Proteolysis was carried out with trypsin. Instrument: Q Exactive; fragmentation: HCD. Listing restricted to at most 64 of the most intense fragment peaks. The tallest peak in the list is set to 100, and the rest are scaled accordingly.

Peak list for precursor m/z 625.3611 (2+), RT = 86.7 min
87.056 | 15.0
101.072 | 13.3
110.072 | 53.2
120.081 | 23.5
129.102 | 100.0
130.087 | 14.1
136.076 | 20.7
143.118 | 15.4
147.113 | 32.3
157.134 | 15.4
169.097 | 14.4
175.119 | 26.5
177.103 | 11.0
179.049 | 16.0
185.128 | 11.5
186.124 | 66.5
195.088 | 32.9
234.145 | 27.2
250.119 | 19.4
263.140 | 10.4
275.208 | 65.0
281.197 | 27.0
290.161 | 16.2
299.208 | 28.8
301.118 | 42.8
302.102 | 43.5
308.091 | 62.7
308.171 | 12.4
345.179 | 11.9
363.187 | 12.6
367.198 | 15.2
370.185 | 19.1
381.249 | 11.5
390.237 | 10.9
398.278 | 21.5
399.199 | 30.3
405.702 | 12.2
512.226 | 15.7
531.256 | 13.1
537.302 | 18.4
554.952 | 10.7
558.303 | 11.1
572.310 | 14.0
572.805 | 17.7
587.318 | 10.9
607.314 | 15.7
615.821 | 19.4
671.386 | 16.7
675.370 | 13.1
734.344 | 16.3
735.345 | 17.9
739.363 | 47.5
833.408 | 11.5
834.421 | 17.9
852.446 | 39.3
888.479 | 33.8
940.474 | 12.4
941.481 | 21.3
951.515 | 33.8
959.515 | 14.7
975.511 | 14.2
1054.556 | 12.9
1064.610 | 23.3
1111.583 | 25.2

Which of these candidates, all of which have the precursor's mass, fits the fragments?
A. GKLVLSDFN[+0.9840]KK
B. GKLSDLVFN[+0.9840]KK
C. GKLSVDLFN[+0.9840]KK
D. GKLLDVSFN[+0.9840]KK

Best fit: A
Ion matches (b and y): 12 for A, 9 for B, 9 for C and 9 for D.

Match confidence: very strong, 99%
Peaks accounted for:
120.081 → imm(F)
129.102 → y(1)-H2O
130.087 → y(1)-NH3
147.113 → y(1)
169.097 → b(2)-NH3
186.124 → b(2)
275.208 → y(2)
281.197 → b(3)-H2O
299.208 → b(3)
370.185 → y(6) 2+
381.249 → b(4)-NH3
390.237 → y(3)
398.278 → b(4)
537.302 → y(4)
739.363 → y(6)
852.446 → y(7)
951.515 → y(8)
975.511 → b(9)